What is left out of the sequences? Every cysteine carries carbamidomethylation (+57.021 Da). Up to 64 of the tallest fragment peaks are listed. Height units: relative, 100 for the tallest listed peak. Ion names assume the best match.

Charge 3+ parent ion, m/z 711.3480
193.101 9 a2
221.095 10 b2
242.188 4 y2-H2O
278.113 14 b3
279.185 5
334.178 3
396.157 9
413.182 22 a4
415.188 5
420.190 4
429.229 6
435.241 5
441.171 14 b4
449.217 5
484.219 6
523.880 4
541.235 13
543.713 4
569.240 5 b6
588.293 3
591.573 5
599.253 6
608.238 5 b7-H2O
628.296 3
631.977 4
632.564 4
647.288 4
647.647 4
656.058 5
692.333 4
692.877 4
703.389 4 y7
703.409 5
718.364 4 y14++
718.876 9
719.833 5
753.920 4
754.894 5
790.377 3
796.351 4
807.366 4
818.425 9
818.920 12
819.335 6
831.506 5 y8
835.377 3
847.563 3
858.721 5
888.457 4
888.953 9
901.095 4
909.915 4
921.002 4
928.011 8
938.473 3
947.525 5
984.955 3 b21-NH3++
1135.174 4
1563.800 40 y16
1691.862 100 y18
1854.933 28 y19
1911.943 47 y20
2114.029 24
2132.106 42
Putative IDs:
- GYGYGAGAGTLSMDKGESLGIK (90%)
Modified residues: none
Elemental formula: C92H146N24O32S
Calculated monoisotopic mass: 2131.0256 Da
Share of listed intensity explained: 51%
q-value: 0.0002
Precursor neutral mass: 2131.022 Da
Order not shown by the fragments: G1-Y2, G5-A6, G7-A8, G9-D14, G16-K22

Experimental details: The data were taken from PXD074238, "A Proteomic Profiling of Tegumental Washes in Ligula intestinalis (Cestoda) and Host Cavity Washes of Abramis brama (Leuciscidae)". Conditions of this sample: extract: PBS wash with protease inhibitors. The sample was digested using trypsin. Spectra from timsTOF Pro.